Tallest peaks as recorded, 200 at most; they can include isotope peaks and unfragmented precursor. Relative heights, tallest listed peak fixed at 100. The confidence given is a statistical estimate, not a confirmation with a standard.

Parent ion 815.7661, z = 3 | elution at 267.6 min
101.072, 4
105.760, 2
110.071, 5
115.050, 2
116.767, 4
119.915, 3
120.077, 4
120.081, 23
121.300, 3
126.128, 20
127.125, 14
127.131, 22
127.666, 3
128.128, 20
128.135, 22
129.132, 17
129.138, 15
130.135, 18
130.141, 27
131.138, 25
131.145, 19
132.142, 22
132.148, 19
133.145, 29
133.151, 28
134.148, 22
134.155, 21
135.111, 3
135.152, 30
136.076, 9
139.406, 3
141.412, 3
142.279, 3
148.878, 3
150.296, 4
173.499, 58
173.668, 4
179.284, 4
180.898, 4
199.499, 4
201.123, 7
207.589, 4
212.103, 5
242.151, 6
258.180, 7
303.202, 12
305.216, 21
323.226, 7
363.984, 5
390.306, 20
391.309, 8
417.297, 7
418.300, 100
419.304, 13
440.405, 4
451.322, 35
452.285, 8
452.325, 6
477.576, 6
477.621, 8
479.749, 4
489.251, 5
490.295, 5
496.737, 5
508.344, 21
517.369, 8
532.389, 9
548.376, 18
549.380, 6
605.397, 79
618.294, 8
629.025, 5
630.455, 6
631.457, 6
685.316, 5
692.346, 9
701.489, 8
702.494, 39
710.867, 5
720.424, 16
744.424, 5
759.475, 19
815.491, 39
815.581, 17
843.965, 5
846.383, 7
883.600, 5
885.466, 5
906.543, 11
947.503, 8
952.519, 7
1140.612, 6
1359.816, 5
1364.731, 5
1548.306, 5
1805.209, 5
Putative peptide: (tmtpro)-LPPFFEGNGTETMDPGK(tmtpro) (confidence 90%)
Modifications: a TMTpro tag on the N-terminus and a TMTpro tag on K17
Chemical formula: C98[13C]14H171N21[15N]4O33S
Calculated monoisotopic mass: 2444.2543 Da
Matched intensity: 64%
Protein match: Ribosomal oxygenase 2 (Riox2, Q8CD15)
Protein positions: 339-355
Protein's organism: Mus musculus
Precursor neutral mass: 2444.276 Da
Order not fixed by the main ion series: P2-F4, E6-T10, T12-M13
Interpreted peaks: 451.322 (y1) | 508.344 (y2) | 605.397 (y3) | 303.202 (y3²⁺) | 720.424 (y4) | 952.519 (y6) | 418.300 (b1) | 759.475 (b4) | 906.543 (b5) | 1364.731 (b10) | 390.306 (a1) | 489.251 (int. PPFF) | 618.294 (int. PPFFE) | 120.081 (F immonium) | 305.216 (intact tag) | 126.128 (tag reporter) | 127.125 (tag reporter) | 127.131 (tag reporter) | 128.128 (tag reporter) | 128.135 (tag reporter) | 129.132 (tag reporter) | 129.138 (tag reporter) | 130.135 (tag reporter) | 130.141 (tag reporter) | 131.138 (tag reporter) | 131.145 (tag reporter) | 132.142 (tag reporter) | 132.148 (tag reporter) | 133.145 (tag reporter) | 133.151 (tag reporter) | 134.148 (tag reporter) | 134.155 (tag reporter) | 135.152 (tag reporter) | 391.309 (a1 13C) | 419.304 (b1 13C) | 452.325 (y1 13C)

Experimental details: Biological source: Mus musculus. The sample was digested using trypsin. Data were collected with HCD fragmentation on Orbitrap Fusion.